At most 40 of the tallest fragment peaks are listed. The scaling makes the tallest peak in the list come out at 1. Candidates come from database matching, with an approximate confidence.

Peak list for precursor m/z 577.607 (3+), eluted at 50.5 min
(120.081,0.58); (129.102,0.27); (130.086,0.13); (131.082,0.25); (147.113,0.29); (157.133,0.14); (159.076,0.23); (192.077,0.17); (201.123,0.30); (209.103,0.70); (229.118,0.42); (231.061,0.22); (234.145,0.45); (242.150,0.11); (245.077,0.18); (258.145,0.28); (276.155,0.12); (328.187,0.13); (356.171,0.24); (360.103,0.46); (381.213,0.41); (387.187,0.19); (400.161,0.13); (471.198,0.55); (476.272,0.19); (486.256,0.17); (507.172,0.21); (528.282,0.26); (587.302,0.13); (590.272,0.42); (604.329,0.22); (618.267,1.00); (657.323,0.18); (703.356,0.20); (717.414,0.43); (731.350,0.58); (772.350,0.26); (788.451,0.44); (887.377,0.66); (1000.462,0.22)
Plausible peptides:
- AHFDFIIDDEFFSK - confident
Modified residues: none
Chemical formula: C83H111N17O24
Calculated monoisotopic mass: 1729.7988 Da
Backbone bonds with an ion: 12 of 13
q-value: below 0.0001
Protein's organism: Aliivibrio salmonicida
Residues the ladder does not order: A1-H2
What each peak is: y1 = 147.11, y2 = 234.15, y3 = 381.21, y4 = 528.28, y5 = 657.32, y6 = 772.35, y7 = 887.38, y8 = 1000.46, b2 = 209.10, b3 = 356.17, b4 = 471.20, b5 = 618.27, b6 = 731.35, y1-H2O = 129.10, y1-NH3 = 130.09, a5 = 590.27, a6 = 703.36, int(ID-CO) = 201.12, int(ID) = 229.12, int(DD) = 231.06, int(DE) = 245.08, int(DDE) = 360.10, int(HFD) = 400.16, int(DDEF) = 507.17, imm. F = 120.08
Likely also present: SAVEVLDNLAIQTVEK [z=3] - b2 = 159.08, b3 = 258.15, y2 = 276.16, b4 = 387.19, y4 = 476.27, b5 = 486.26, y5 = 604.33, y6 = 717.41, y7 = 788.45

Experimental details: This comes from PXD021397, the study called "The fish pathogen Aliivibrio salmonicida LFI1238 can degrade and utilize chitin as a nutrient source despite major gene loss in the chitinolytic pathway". This one is from Aliivibrio salmonicida LFI1238. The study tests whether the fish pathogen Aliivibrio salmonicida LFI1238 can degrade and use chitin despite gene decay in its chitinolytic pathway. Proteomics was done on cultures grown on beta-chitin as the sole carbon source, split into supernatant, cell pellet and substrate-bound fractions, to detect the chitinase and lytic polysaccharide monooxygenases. The sample: strain: LFI1238; medium: minimal medium with 1% beta-chitin as sole carbon source; time: mid-exponential phase. The proteins were cleaved with trypsin. Instrument: Q Exactive; fragmentation: HCD.